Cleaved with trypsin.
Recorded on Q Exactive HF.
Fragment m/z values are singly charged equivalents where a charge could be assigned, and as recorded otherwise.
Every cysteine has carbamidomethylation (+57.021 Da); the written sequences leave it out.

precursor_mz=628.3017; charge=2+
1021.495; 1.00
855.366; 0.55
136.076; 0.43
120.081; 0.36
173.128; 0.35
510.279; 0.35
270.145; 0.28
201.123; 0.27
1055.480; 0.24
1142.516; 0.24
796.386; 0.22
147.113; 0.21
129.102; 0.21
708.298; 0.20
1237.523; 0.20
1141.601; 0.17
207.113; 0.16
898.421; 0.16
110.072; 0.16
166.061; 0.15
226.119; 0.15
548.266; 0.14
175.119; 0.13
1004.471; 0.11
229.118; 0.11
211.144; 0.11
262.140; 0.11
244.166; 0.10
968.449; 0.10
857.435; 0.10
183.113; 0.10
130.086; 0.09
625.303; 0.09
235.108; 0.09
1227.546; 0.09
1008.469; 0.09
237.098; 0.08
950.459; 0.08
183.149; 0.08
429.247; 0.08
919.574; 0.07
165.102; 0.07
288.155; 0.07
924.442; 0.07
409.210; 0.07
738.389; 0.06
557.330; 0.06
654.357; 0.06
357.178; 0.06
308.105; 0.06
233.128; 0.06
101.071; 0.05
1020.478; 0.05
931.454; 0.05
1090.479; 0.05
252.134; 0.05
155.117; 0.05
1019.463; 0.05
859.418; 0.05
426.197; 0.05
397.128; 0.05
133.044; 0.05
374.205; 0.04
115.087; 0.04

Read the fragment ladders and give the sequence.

The precursor m/z of 628.3017 at charge 2+ translates to a neutral mass of 1254.589 Da.

y ions, from the C-terminus, starting at water plus a proton (19.018):
y1 147.113: +128.095 = K
y2 262.140: +115.027 = D
y? 548.266: +286.126 = a gap, left open
y? 708.298: +160.032 = C(+57.02)
y? 855.366: +147.068 = F
y? 968.449: +113.083 = L/I
y? 1055.480: +87.031 = S
y? 1142.516: +87.036 = S
From the last y ion up to MH+: 113.08 = L/I

Start at 1.007 (a proton) and follow the b series from the N-terminus:
b2 201.123: +200.116 = a gap, perhaps L/I + S, or T + V
b3 288.155: +87.032 = S

Result: LSSLFC{286.126}DK, incomplete where a mass is shown. L is written for L/I.

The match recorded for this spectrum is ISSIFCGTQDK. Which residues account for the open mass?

GTQ weighs 286.128, for the gap of 286.126.
The peptide's calculated mass is 1254.591 Da.

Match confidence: 99%
Fragment annotation:
Q immonium 101.071
F immonium 120.081
y1-H2O 129.102
y1-NH3 130.086
C(cam) immonium 133.044
y1 147.113
a2 173.128
b2-H2O 183.113
b2 201.123
y2 262.140
b3-H2O 270.145
b3 288.155
y5 548.266
y6 708.298
y7 855.366
y8 968.449
y9 1055.480
y10 1142.516